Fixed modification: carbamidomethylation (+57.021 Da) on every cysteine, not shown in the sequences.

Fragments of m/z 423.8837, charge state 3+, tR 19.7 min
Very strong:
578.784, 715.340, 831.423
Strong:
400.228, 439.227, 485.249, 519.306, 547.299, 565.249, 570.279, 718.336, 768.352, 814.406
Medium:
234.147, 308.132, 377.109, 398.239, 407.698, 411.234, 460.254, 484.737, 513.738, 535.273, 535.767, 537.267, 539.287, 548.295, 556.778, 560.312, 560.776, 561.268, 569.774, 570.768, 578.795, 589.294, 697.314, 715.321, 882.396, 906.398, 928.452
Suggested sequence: LSTHLEEANQK, probability 0.99
Modifications: none
Calculated monoisotopic mass: 1268.6361 Da
Intensity explained: 44%
Backbone bonds with an ion: 7 of 10
From protein: Chromosome partition protein Smc (NEF87_004195, A0ABY6HWM7)
Protein positions: 236-246
Taxon: Candidatus Lokiarchaeum
Neutral mass: 1268.629 Da
Residues whose order the peaks leave open: A8-K11
Explained peaks:
460.254,y4
589.294,y5
718.336,y6
831.423,y7
484.737,y8++
535.273,y9++
578.784,y10++
439.227,b4
814.406,y7-NH3
407.698,y7-NH3++
569.774,y10-H2O++
570.279,y10-NH3++
411.234,a4

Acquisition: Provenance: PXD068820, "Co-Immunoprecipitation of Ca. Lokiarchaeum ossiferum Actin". Organism: Candidatus Lokiarchaeum ossiferum. Sample details: material: formaldehyde-crosslinked cell lysate; treatment: anti-Lokiactin antibody pull-down; extract: immunoprecipitation, on-bead digest. Enzyme used for proteolysis: trypsin. Acquisition was done on timsTOF HT.